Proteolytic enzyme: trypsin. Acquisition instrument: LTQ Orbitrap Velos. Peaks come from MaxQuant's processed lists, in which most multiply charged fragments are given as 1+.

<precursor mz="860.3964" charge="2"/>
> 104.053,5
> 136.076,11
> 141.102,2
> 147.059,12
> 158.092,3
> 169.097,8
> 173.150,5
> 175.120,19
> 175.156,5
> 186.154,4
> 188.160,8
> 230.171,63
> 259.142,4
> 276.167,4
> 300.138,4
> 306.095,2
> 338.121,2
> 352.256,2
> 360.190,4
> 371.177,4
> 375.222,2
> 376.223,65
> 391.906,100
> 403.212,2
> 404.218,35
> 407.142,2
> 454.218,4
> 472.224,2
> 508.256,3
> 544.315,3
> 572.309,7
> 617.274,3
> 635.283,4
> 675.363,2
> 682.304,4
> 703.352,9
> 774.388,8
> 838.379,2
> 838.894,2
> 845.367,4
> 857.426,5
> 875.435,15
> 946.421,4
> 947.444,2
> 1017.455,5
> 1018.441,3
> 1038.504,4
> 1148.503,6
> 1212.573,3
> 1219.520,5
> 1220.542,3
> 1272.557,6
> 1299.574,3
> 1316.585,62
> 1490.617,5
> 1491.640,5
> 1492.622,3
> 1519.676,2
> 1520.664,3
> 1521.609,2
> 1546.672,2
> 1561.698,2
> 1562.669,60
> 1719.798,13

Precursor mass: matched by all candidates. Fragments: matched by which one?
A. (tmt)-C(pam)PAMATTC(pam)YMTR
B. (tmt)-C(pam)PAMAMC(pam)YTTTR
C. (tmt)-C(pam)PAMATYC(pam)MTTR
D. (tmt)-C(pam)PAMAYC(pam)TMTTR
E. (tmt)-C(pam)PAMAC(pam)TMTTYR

C ((tmt)-C(pam)PAMATYC(pam)MTTR). Looking at matched b and y ions, we get 13 for A, 11 for B, 15 for C, 12 for D and 10 for E.

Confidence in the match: firm, 99%
Annotation: 104.05 -> imm. M | 136.08 -> imm. Y | 141.10 -> internal PA-28 | 158.09 -> y1-17 | 169.10 -> internal PA | 175.12 -> y1 | 230.17 -> whole tag | 259.14 -> y2-17 | 276.17 -> y2 | 300.14 -> internal PAM | 306.10 -> internal C(pam)M | 338.12 -> internal YC(pam) | 360.19 -> y3-17 | 371.18 -> internal PAMA | 376.22 -> a1 | 404.22 -> b1 | 407.14 -> internal C(pam)MT | 472.22 -> internal PAMAT | 508.26 -> y4 | 544.32 -> a3 | 572.31 -> b3 | 682.30 -> y5 | 703.35 -> b4 | 774.39 -> b5 | 845.37 -> y6 | 857.43 -> b6-18 | 875.44 -> b6 | 946.42 -> y7 | 1017.46 -> y8 | 1038.50 -> b7 | 1148.50 -> y9 | 1316.59 -> y11 | 1719.80 -> parent